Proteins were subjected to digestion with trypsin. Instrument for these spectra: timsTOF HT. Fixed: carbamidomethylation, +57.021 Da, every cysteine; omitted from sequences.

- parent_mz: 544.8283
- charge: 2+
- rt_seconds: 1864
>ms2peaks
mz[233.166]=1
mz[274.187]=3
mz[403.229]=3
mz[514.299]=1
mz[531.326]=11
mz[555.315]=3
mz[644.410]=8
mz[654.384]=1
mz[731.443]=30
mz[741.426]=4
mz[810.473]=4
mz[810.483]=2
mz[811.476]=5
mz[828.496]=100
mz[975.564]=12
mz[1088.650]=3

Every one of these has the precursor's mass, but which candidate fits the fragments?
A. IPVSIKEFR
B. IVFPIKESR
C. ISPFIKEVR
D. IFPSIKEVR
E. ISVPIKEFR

D, which is IFPSIKEVR.

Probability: 99%
Peak labels: 233.17 (a2), 274.19 (y2), 403.23 (y3), 514.30 (y4-17), 531.33 (y4), 555.32 (PSIKE internal), 644.41 (y5), 654.38 (PSIKEV internal), 731.44 (y6), 810.48 (y7-18), 811.48 (y7-17), 828.50 (y7), 975.56 (y8), 1088.65 (precursor)